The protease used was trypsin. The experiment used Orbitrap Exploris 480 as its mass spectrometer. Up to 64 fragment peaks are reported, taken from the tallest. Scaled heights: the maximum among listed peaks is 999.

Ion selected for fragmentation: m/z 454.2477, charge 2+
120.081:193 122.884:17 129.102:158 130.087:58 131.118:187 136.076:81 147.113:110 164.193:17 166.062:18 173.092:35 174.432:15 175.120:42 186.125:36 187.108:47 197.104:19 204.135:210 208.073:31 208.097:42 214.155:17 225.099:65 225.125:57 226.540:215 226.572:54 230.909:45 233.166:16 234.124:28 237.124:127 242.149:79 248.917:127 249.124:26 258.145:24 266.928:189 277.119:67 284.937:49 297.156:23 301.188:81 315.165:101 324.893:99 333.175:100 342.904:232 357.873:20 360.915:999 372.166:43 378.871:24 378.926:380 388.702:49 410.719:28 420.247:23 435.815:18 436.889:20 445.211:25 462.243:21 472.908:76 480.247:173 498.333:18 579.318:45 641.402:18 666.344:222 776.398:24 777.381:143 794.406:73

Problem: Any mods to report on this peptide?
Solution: No, there is none to report.

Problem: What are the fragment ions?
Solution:
- y1, 147.113
- y2, 204.135
- y3, 333.175
- y4, 480.247
- y5, 579.318
- y6, 666.344
- y7, 794.406
- b2, 242.149
- y1-H2O, 129.102
- y1-NH3, 130.087
- y2-H2O, 186.125
- y2-NH3, 187.108
- y3-H2O, 315.165
- y4-H2O, 462.243
- y7-H2O, 776.398
- y7-NH3, 777.381
- y7-H2O++, 388.702
- b2-NH3, 225.125
- a2, 214.155
- a3, 301.188
- F immonium, 120.081

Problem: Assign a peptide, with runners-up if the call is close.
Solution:
  IQSVFEGK	99%

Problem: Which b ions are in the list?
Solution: b2.

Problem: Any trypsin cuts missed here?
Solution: Zero missed sites.

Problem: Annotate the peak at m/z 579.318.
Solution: The peak at m/z 579.318 belongs to y5, i.e. the last 5 residues (VFEGK), charge 1+.

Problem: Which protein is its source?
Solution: Heat shock protein 70 (DAEQUDRAFT_741738, A0A165KXU1, Daedalea quercina), residues 380 to 387; it is shared, with other genes numbering 1.